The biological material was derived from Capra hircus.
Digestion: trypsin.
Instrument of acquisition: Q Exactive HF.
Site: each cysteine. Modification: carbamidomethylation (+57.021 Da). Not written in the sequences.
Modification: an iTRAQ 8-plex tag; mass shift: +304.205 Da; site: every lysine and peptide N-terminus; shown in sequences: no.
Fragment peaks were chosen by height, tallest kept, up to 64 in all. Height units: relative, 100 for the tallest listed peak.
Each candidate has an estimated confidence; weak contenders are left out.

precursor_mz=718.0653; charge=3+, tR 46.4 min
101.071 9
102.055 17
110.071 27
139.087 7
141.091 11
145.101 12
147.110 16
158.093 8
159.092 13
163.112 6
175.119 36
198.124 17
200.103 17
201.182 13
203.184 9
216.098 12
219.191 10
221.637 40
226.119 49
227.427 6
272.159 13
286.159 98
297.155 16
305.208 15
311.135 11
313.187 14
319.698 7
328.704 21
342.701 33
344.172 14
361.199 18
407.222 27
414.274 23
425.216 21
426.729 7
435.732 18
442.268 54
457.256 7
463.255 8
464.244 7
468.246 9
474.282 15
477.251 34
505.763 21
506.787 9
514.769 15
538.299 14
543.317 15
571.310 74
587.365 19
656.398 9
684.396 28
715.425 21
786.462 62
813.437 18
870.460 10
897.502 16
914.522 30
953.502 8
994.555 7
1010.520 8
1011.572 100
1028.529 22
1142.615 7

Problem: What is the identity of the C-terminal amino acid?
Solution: R = arginine.

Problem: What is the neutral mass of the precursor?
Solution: The value is 2151.174 Da, the product of (m/z − 1.00728) and 3.

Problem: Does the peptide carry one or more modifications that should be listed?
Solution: No.

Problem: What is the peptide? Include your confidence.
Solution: HEIEGTGLPQAQLLWR (firm, 99%)

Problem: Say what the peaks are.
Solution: {"y1 +R": 175.119, "y2 +W": 361.199, "y3 +L": 474.282, "y4 +L": 587.365, "y5 +Q": 715.425, "y6 +A": 786.462, "y7 +Q": 914.522, "y8 +P": 1011.572, "b1 +H": 442.268, "b1^2": 221.637, "b2 +E": 571.310, "b2^2": 286.159, "b3 +I": 684.396, "b3^2": 342.701, "b4 +E": 813.437, "b4^2": 407.222, "b5 +G": 870.460, "b5^2": 435.732, "b7 +TG": 1028.529, "b7^2": 514.769, "y1-NH3": 158.093, "y2-NH3": 344.172, "y3-NH3": 457.256, "y7-NH3": 897.502, "y8-NH3": 994.555, "b5-H2O^2": 426.729, "b6-H2O": 953.502, "b6-H2O^2": 477.251, "b7-H2O": 1010.520, "b7-H2O^2": 505.763, "a1": 414.274, "a2": 543.317, "a3": 656.398, "internal PQ-CO": 198.124, "internal QA": 200.103, "internal GTG": 216.098, "internal PQ": 226.119, "internal TGL": 272.159, "internal PQA": 297.155, "internal AQL": 313.187, "internal PQAQ": 425.216, "internal PQAQL": 538.299, "immonium Q": 101.071, "immonium E": 102.055, "immonium H": 110.071, "immonium W": 159.092}

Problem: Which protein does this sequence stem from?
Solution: Protein Niban 2 (A0A8C2R2X5), residues 160 to 175 (other genes whose proteins hold it: 3).

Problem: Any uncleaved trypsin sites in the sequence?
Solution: Zero missed sites.

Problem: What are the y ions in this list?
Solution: y1, y2, y3, y4, y5, y6, y7 and y8.